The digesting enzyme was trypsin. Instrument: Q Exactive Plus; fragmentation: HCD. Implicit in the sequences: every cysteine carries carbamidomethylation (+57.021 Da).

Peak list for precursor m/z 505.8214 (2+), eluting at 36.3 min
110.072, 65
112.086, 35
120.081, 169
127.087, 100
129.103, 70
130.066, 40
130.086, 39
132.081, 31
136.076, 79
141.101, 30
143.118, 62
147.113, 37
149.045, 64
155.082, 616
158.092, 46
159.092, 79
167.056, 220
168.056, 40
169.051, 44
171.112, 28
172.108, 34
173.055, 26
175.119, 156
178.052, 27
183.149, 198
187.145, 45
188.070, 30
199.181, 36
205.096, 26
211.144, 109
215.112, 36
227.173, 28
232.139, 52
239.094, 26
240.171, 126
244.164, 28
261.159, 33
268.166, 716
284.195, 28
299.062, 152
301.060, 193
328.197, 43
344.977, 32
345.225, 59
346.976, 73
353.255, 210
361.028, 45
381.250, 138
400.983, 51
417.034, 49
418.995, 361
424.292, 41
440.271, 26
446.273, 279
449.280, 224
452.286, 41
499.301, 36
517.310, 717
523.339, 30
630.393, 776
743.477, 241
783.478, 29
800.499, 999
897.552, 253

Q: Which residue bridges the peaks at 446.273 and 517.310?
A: The match is alanine (A): gap 71.037, residue mass 71.037.

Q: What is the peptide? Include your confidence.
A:
  LPGLLATLGR (almost certain, 99%)

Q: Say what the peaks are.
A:
y1	175.119
y2	232.139
y3	345.225
y4	446.273
y5	517.310
y6	630.393
y7	743.477
y8	800.499
y9	897.552
y9++	449.280
b2	211.144
b3	268.166
b4	381.250
y1-NH3	158.092
y2-NH3	215.112
y3-NH3	328.197
y5-H2O	499.301
y8-NH3	783.478
y9-H2O++	440.271
a2	183.149
a3	240.171
a4	353.255
int. PG-CO	127.087
int. GL-CO	143.118
int. PG	155.082
int. GL	171.112
int. LL-CO	199.181
int. LL	227.173
int. GLL	284.195
int. PGLLA	452.286
imm(R-NH3)	112.086

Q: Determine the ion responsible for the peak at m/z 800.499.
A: m/z 800.499: y8, the last 8 residues (GLLATLGR), charge 1+.

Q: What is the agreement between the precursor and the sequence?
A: Error -0.2 ppm vs. calculated m/z 505.8215.